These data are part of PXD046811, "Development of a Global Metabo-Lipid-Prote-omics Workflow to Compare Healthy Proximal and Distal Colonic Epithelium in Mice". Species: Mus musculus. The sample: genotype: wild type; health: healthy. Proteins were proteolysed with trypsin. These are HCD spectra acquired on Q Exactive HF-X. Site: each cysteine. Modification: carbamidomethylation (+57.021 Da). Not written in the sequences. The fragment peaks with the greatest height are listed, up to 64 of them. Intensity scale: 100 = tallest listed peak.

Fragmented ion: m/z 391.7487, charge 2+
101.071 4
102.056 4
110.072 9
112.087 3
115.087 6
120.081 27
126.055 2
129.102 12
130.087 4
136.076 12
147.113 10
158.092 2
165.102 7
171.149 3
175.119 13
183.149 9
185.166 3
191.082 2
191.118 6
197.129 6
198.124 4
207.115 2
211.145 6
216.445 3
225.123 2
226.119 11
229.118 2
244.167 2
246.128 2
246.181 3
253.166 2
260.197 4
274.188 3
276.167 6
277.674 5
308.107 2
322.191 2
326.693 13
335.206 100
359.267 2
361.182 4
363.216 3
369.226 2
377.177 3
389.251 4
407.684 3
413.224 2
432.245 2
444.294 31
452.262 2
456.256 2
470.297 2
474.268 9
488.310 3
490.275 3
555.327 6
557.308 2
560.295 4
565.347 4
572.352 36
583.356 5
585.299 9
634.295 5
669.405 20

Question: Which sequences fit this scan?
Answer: LPQGLVR, probability 0.95

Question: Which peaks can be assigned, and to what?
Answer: y1 at 175.12; y2 at 274.19; y4 at 444.29; y5 at 572.35; y6 at 669.41; y6++ at 335.21; b2 at 211.15; y1-NH3 at 158.09; y5-NH3 at 555.33; y6-NH3++ at 326.69; a2 at 183.15; internal PQ-CO at 198.12; internal PQ at 226.12; imm Q at 101.07; imm R-NH3 at 112.09
Probably mixed in: IREGEVEVLK/3 at m/z 391.23, with y1 at 147.11; y2 at 260.20; y3 at 359.27; b4 at 456.26; y4 at 488.31; b5 at 585.30